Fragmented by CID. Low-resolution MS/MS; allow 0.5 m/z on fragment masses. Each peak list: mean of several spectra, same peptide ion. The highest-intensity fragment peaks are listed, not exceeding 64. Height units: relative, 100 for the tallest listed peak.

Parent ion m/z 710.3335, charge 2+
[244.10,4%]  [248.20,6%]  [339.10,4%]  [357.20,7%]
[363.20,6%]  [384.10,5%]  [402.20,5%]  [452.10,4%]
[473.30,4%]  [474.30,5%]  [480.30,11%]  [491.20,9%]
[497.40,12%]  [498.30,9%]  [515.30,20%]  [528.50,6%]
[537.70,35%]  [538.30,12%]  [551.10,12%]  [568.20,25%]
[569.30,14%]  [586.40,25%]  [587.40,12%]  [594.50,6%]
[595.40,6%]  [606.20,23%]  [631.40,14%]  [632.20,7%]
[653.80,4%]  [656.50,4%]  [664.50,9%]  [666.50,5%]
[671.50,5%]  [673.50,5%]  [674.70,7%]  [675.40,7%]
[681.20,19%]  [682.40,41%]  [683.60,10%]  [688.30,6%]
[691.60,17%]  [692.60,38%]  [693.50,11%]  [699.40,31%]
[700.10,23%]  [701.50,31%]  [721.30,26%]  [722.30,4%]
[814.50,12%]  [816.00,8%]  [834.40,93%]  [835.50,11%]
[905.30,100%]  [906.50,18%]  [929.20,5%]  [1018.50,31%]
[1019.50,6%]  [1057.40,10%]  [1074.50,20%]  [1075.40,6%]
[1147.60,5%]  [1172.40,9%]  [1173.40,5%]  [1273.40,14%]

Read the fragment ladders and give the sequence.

Precursor at m/z 710.3335 and 2+, hence neutral mass 1418.652 Da.

y ions, from the C-terminus, starting at water plus a proton (19.018):
y2 248.20: +229.18 = tentatively D + N, or K/Q + T, order unknown
y3 363.20: +115.00 = D
y4 491.20: +128.00 = K/Q
y5 606.20: +115.00 = D
y6 721.30: +115.10 = D
y7 834.40: +113.10 = L/I
y8 905.30: +70.90 = A
y9 1018.50: +113.20 = L/I
y10 1147.60: +129.10 = E
Subtract the last y ion from the whole peptide (MH+): 272.06 = a gap that this step does not resolve

b series from the N-terminal end, starting value H+ (1.007):
b? 402.20: +401.19 = a gap that this step does not resolve
b? 515.30: +113.10 = L/I
b? 586.40: +71.10 = A
b? 699.40: +113.00 = L/I
b? 814.50: +115.10 = D
b? 1057.40: +242.90 = tentatively D + K/Q, or E + N, or G + W, or R + S, order unknown
b? 1172.40: +115.00 = D
b? 1273.40: +101.00 = T
Gap between the last b ion and the whole peptide (MH+, less water): 128.25 = K/Q

What the steps support is <gap 272.06>ELALDD(K/Q)DT(K/Q); they leave the rest open. L stands for leucine or isoleucine, which have the same mass.

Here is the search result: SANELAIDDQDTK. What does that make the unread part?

SAN accounts for the 272.06 gap (calc. 272.112).
Whole peptide: calculated 1418.653 Da, measured 1418.652.

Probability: 99%
Interpreted peaks:
y(2): 248.20
y(3): 363.20
b(4)-H2O: 384.10
b(4): 402.20
y(4)-H2O: 473.30
y(4)-NH3: 474.30
y(4): 491.20
b(5)-H2O: 497.40
b(5): 515.30
b(6)-H2O: 568.20
b(6): 586.40
b(6) 13C: 587.40
y(5): 606.20
y(11)++: 631.40
b(7)-NH3: 682.40
b(7)-NH3 13C: 683.60
b(7): 699.40
precursor-H2O++: 701.50
y(6): 721.30
y(6) 13C: 722.30
b(8): 814.50
y(7): 834.40
y(7) 13C: 835.50
y(8): 905.30
y(9): 1018.50
y(9) 13C: 1019.50
b(10): 1057.40
y(10): 1147.60
b(11): 1172.40
b(11) 13C: 1173.40
b(12): 1273.40